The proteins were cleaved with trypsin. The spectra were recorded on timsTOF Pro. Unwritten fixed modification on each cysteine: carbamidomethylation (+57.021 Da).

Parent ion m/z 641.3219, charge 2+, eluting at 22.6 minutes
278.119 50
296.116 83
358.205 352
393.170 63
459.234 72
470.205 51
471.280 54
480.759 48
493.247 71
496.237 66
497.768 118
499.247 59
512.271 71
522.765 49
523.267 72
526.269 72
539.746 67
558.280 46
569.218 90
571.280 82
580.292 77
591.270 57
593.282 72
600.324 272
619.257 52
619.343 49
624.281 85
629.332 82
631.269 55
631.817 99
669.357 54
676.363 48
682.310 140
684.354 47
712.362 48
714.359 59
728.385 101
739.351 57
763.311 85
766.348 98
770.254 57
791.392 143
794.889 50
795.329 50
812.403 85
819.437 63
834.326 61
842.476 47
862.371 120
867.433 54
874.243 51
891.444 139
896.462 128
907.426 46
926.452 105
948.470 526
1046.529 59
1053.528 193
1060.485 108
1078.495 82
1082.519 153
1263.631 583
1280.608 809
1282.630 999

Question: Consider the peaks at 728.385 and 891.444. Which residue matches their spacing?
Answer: The observed gap, 163.059, agrees with the residue mass of tyrosine (Y), 163.063.

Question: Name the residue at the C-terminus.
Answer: Lysine, symbol K.

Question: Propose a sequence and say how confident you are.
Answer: {"YGLGYQELPNK": "very strong"}

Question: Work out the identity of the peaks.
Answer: 358.205 [y3]; 471.280 [y4]; 600.324 [y5]; 728.385 [y6]; 891.444 [y7]; 948.470 [y8]; 682.310 [b6]; 522.765 [y9-NH3++]

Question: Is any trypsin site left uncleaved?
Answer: Count: 0.

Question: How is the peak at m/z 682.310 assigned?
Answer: The peak at m/z 682.310 comes from b6, that is, the first 6 residues (YGLGYQ), charge 1+.